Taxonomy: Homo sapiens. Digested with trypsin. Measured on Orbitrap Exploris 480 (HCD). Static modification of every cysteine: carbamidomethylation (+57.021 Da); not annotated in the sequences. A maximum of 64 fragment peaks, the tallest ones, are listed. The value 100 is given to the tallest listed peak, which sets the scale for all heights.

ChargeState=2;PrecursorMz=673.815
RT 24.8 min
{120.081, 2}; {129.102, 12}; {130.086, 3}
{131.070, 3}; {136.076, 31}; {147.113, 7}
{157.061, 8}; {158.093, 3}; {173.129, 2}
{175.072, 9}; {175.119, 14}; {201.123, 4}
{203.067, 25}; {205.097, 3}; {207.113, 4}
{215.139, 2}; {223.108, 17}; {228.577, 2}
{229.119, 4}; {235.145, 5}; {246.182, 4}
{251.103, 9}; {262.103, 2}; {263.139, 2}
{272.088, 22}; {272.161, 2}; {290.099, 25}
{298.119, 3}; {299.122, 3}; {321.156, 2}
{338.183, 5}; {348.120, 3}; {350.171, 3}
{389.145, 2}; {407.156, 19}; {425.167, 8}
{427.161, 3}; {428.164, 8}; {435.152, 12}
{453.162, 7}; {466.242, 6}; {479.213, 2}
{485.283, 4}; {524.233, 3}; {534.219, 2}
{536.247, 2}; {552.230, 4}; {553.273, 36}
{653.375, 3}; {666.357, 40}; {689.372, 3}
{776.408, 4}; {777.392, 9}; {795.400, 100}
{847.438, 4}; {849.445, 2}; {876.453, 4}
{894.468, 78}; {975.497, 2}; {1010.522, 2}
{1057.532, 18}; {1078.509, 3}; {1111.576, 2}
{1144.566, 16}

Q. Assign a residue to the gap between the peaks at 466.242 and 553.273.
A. Measured gap 87.031 versus residue mass 87.032: a match to serine (S).

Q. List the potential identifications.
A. SDSYVELSQYR
Estimated confidence: secure

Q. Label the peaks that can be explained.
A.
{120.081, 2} ?; {129.102, 12} ?; {130.086, 3} ?
{131.070, 3} ?; {136.076, 31} imm. Y; {147.113, 7} ?
{157.061, 8} ?; {158.093, 3} y1-NH3; {173.129, 2} LS-CO internal
{175.072, 9} a2; {175.119, 14} y1; {201.123, 4} LS internal
{203.067, 25} b2; {205.097, 3} ?; {207.113, 4} ?
{215.139, 2} ?; {223.108, 17} SY-CO internal; {228.577, 2} ?
{229.119, 4} VE internal; {235.145, 5} YV-CO internal; {246.182, 4} ?
{251.103, 9} SY internal; {262.103, 2} a3; {263.139, 2} YV internal
{272.088, 22} b3-H2O; {272.161, 2} ?; {290.099, 25} b3
{298.119, 3} ?; {299.122, 3} ?; {321.156, 2} y2-NH3
{338.183, 5} y2; {348.120, 3} ?; {350.171, 3} SYV internal
{389.145, 2} ?; {407.156, 19} ?; {425.167, 8} a4
{427.161, 3} ?; {428.164, 8} ?; {435.152, 12} b4-H2O
{453.162, 7} b4; {466.242, 6} y3; {479.213, 2} SYVE internal
{485.283, 4} ?; {524.233, 3} a5; {534.219, 2} b5-H2O
{536.247, 2} y4-NH3; {552.230, 4} b5; {553.273, 36} y4
{653.375, 3} ?; {666.357, 40} y5; {689.372, 3} ?
{776.408, 4} ?; {777.392, 9} y6-H2O; {795.400, 100} y6
{847.438, 4} ?; {849.445, 2} ?; {876.453, 4} y7-H2O
{894.468, 78} y7; {975.497, 2} ?; {1010.522, 2} ?
{1057.532, 18} y8; {1078.509, 3} ?; {1111.576, 2} ?
{1144.566, 16} y9

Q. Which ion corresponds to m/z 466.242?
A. The ion at m/z 466.242 is y3, corresponding to the last 3 residues (QYR), charge 1+.

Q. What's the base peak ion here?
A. The identity of the m/z 795.400 peak is y6: the last 6 residues (ELSQYR), charge 1+.